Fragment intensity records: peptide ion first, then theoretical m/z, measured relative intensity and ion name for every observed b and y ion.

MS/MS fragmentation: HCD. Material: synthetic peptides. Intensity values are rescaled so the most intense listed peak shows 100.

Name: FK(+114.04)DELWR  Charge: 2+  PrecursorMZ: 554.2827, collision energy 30
175.119 13 y1
361.198 12 y2
390.214 7 b2
474.282 10 y3
480.749 16 y6++
505.241 4 b3
603.325 18 y4
634.283 1 b4
718.352 100 y5
747.367 3 b5
933.446 1 b6
960.490 17 y6

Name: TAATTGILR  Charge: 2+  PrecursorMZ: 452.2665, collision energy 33
173.092 69 b2
175.119 23 y1
244.129 12 b3
288.203 5 y2
401.287 3 y3
458.309 29 y4
559.356 43 y5
660.404 54 y6
731.441 100 y7
802.478 10 y8

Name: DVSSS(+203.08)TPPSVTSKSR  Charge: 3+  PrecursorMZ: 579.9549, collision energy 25
215.103 70 b2
262.151 3 y2
302.135 15 b3
389.167 5 b4
477.278 3 y4
479.769 81 y9++
530.293 18 y10++
578.326 7 y5
675.349 3 y11++
677.394 2 y6
718.865 6 y12++
762.381 52 y13++
861.479 9 y8
958.532 100 y9
1059.579 13 y10

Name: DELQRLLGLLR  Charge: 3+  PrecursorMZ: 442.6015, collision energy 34
175.119 12 y1
245.077 25 b2
288.203 4 y2
321.664 5 b5++
358.161 1 b3
401.287 3 y3
420.793 11 y7++
458.309 41 y4
484.822 46 y8++
541.364 100 y9++
571.393 10 y5
605.885 4 y10++
642.321 8 b5
684.477 3 y6
755.405 4 b6

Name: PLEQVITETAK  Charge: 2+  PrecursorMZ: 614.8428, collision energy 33
147.113 16 y1
211.144 100 b2
218.150 8 y2
319.198 13 y3
340.187 20 b3
448.240 7 y4
468.245 16 b4
549.288 24 y5
567.314 13 b5
662.372 32 y6
680.398 4 b6
761.440 21 y7
781.445 1 b7
889.499 24 y8
1018.542 64 y9
1131.626 26 y10

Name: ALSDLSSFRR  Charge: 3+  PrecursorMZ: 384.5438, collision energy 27
175.119 4 y1
185.128 6 b2
326.680 2 y5++
383.222 37 y6++
440.735 7 y7++
484.251 100 y8++
540.793 11 y9++
652.353 1 y5

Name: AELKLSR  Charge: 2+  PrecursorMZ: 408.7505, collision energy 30
175.119 44 y1
201.087 65 b2
252.169 13 y4++
262.151 22 y2
308.711 49 y5++
314.171 4 b3
373.232 9 y6++
375.235 96 y3
503.330 100 y4
555.350 3 b5
616.414 97 y5
745.457 10 y6

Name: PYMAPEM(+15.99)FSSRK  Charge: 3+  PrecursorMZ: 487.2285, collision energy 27
147.113 6 y1
239.143 3 y4++
261.123 31 b2
312.677 7 y5++
386.195 14 y6++
390.246 8 y3
392.164 14 b3
450.716 1 y7++
463.201 30 b4
477.278 30 y4
499.242 100 y8++
534.761 47 y9++
560.254 5 b5
600.281 66 y10++
624.346 38 y5
681.813 43 y11++
689.296 18 b6
771.382 11 y6
900.424 4 y7
997.477 13 y8
1068.514 5 y9